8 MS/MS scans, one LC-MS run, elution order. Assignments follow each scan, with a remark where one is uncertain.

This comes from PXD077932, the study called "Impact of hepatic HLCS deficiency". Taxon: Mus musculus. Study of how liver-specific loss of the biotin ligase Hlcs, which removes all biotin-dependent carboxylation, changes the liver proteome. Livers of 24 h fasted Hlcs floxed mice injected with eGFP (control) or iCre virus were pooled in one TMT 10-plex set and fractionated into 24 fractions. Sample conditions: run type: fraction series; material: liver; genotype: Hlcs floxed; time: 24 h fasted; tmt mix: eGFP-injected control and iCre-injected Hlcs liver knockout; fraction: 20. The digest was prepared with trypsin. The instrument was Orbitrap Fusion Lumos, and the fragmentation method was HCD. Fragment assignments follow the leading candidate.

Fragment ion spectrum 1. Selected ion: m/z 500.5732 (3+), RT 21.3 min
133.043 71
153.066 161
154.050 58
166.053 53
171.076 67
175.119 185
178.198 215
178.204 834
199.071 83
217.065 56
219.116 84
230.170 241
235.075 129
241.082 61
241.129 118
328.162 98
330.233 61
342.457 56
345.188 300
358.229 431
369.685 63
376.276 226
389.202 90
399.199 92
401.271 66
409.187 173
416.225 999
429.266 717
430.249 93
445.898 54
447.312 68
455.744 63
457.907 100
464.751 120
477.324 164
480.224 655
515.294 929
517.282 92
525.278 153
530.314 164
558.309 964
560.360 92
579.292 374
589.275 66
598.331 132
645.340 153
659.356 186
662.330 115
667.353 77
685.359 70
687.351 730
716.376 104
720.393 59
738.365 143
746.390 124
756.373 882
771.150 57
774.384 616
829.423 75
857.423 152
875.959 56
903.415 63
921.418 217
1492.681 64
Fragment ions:
m/z 153.066: y2-17(2+)
m/z 175.119: y1
m/z 217.065: int. SM[+15.9949]-18
m/z 230.170: intact tag
m/z 235.075: int. SM[+15.9949]
m/z 330.233: a1
m/z 345.188: y3-64
m/z 358.229: b1
m/z 401.271: a2
m/z 409.187: y3
m/z 416.225: y4-64
m/z 429.266: b2
m/z 480.224: y4
m/z 515.294: y5-64
m/z 530.314: a3
m/z 558.309: b3
m/z 579.292: y5
m/z 659.356: a4
m/z 662.330: y6-64
m/z 687.351: b4
m/z 746.390: a5
m/z 756.373: b5-18
m/z 774.384: b5
m/z 857.423: b6-64
m/z 903.415: b6-18
m/z 921.418: b6
Peptide call: [+229.1629]-QAEESM[+15.9949]VASM[+15.9949]R
Probability correct: 0.99

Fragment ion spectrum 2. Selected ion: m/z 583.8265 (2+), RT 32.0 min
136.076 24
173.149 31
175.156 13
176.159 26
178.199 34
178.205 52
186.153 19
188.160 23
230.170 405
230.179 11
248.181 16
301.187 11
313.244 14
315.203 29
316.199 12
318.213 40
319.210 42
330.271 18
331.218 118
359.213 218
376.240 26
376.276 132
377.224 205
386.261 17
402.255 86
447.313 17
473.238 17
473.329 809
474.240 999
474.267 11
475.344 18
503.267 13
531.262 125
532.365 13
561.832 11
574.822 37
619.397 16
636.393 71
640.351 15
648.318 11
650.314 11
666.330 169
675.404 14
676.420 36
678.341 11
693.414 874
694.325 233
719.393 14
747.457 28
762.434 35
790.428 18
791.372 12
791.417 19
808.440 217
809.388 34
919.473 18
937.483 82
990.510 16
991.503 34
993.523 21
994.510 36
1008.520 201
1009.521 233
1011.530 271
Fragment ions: -
Peptide call: unknown

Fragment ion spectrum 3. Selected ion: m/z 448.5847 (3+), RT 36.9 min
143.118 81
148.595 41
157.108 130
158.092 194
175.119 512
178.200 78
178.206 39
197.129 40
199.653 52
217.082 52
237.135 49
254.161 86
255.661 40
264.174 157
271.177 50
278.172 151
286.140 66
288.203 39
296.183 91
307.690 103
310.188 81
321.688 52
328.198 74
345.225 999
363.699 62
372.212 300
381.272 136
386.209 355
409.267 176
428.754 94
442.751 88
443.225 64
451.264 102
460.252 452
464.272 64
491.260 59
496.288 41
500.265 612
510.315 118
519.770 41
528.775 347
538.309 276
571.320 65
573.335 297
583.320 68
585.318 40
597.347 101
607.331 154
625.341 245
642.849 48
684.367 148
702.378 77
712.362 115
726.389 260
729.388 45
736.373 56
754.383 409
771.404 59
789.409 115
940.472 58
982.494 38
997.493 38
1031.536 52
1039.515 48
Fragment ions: -
Peptide call: unidentified

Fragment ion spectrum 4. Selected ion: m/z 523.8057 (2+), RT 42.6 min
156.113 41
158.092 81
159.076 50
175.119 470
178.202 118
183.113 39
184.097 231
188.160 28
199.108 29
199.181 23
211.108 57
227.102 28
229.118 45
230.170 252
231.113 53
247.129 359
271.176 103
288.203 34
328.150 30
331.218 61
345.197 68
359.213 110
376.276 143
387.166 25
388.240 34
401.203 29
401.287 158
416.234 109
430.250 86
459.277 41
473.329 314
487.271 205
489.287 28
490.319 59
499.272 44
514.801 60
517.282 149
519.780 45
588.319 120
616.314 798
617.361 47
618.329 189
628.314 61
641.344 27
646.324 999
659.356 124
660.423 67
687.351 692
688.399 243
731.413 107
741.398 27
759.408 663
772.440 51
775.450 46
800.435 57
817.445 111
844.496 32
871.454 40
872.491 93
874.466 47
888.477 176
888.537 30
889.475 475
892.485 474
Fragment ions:
m/z 158.092: y1-17
m/z 175.119: y1
m/z 230.170: intact tag
m/z 271.176: y2-17
m/z 288.203: y2
m/z 331.218: a1
m/z 359.213: b1
m/z 401.203: int. ASEL
m/z 401.287: y3
m/z 430.250: b2
m/z 489.287: a3
m/z 499.272: b3-18
m/z 514.801: prec-18(2+)
m/z 517.282: b3
m/z 617.361: y5
m/z 618.329: a4
m/z 628.314: b4-18
m/z 646.324: b4
m/z 688.399: y6
m/z 731.413: a5
m/z 741.398: b5-18
m/z 759.408: b5
m/z 844.496: a6
m/z 872.491: b6
Peptide call: [+229.1629]-EASELLR
Probability correct: 0.80
Not ruled out: something else, 0.20

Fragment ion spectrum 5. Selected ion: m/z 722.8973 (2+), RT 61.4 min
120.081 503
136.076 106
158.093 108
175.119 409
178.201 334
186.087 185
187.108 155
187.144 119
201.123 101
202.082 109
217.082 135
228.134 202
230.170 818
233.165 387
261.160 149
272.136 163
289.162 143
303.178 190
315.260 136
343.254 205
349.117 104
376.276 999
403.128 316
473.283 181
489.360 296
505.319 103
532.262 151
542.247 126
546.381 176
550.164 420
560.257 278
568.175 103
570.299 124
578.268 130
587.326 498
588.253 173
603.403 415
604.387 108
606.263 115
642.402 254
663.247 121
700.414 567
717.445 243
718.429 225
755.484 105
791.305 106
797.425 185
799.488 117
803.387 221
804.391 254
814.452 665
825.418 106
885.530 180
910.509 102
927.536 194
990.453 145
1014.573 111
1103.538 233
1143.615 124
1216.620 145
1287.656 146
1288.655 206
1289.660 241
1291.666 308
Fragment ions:
m/z 158.093: y1-17
m/z 175.119: y1
m/z 230.170: intact tag
m/z 303.178: y2
m/z 315.260: a1
m/z 343.254: b1
m/z 642.402: b4
m/z 755.484: b5
m/z 803.387: y6
Peptide call: [+229.1629]-IIADLEEEQR
Probability correct: 0.75
Not ruled out: something else, 0.25

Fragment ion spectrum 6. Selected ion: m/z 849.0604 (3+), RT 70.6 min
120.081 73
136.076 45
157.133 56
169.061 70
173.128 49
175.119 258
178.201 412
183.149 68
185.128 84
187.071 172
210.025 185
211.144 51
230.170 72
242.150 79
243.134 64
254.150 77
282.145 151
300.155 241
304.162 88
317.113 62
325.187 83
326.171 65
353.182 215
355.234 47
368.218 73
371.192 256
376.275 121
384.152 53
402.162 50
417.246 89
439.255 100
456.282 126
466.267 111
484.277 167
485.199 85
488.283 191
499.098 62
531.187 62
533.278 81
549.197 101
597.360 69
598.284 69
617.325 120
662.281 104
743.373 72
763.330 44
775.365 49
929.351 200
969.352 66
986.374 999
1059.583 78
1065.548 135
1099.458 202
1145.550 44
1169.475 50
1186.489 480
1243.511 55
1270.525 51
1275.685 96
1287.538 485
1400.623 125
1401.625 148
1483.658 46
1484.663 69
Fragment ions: -
Peptide call: not identified

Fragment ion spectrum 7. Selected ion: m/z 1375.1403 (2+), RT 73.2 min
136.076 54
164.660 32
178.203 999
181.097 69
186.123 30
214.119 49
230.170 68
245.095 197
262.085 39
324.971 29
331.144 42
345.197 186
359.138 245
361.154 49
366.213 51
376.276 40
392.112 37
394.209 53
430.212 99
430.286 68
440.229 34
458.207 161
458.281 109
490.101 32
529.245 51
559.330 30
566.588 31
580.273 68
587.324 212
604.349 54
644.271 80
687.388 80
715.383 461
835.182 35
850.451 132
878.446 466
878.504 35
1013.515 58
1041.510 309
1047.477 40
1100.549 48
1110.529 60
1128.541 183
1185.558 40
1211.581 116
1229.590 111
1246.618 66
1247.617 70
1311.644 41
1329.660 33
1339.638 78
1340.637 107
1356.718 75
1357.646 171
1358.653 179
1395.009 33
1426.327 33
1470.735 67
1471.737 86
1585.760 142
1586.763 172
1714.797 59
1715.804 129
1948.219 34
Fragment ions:
m/z 136.076: Y immonium
m/z 186.123: int. NV-28
m/z 214.119: int. NV
m/z 230.170: intact tag
m/z 245.095: int. M[+15.9949]P
m/z 262.085: int. M[+15.9949]N
m/z 345.197: b1
m/z 359.138: int. PM[+15.9949]N
m/z 361.154: int. M[+15.9949]NV
m/z 392.112: int. DEM[+15.9949]
m/z 430.286: a2
m/z 458.207: int. PM[+15.9949]NV
m/z 458.281: b2
m/z 529.245: int. PM[+15.9949]NVA
m/z 559.330: a3
m/z 587.324: b3
m/z 644.271: int. PM[+15.9949]NVAD
m/z 687.388: a4
m/z 715.383: b4
m/z 850.451: a5
m/z 878.446: b5
m/z 1013.515: a6
m/z 1041.510: b6
m/z 1100.549: a7
m/z 1110.529: b7-18
m/z 1128.541: b7
m/z 1211.581: b8-18
m/z 1229.590: b8
m/z 1329.660: a9
m/z 1339.638: b9-18
m/z 1340.637: b9-18 13C
m/z 1357.646: b9
m/z 1358.653: b9 13C
m/z 1470.735: b10
m/z 1471.737: b10 13C
m/z 1585.760: b11
m/z 1586.763: b11 13C
m/z 1714.797: b12
Peptide call: [+229.1629]-DIEQYYSTQIDEM[+15.9949]PM[+15.9949]NVADLI
Probability correct: 0.99

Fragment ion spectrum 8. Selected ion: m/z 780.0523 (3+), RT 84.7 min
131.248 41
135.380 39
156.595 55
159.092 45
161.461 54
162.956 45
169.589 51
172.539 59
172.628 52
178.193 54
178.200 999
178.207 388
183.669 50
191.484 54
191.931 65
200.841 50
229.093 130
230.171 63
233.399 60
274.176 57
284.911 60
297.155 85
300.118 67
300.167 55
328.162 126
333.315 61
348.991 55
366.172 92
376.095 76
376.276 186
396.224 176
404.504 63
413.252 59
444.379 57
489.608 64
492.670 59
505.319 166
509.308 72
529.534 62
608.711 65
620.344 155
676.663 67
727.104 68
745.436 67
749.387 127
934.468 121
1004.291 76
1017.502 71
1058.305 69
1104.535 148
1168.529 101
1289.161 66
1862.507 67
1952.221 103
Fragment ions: -
Peptide call: none found